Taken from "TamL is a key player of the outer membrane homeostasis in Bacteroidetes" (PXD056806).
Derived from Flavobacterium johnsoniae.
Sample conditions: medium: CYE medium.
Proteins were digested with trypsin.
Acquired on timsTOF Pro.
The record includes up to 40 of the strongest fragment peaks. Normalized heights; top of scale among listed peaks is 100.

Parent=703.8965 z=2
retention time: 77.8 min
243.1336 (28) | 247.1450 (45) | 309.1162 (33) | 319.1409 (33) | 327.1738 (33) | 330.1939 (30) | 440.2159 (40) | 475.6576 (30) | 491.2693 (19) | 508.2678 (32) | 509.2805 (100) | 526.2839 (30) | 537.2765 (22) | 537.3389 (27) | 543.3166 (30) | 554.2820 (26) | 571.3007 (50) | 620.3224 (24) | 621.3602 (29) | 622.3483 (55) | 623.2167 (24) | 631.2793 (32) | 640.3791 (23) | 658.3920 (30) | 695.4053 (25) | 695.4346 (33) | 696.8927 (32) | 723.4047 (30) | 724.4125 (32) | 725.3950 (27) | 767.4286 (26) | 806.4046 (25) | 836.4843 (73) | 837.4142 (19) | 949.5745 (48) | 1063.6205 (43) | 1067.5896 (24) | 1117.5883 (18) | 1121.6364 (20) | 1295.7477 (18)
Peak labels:
- 509.28: y5
- 622.35: y6
- 723.40: y7
- 836.48: y8
- 949.57: y9
- 1063.62: y10
- 243.13: b2
- 571.30: b5
- 491.27: y5-18
- 440.22: b4-18
- 554.28: b5-17
- 767.43: b7-18
- 543.32: a5
Suggested sequence: LETNLITLFSGAK (very strong)
Formula: C64H107N15O20
Precursor mass error: -2.3 ppm
Bonds covered: 7 of 12
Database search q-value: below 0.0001
Species: Flavobacterium johnsoniae
Observed mass: 1405.778 Da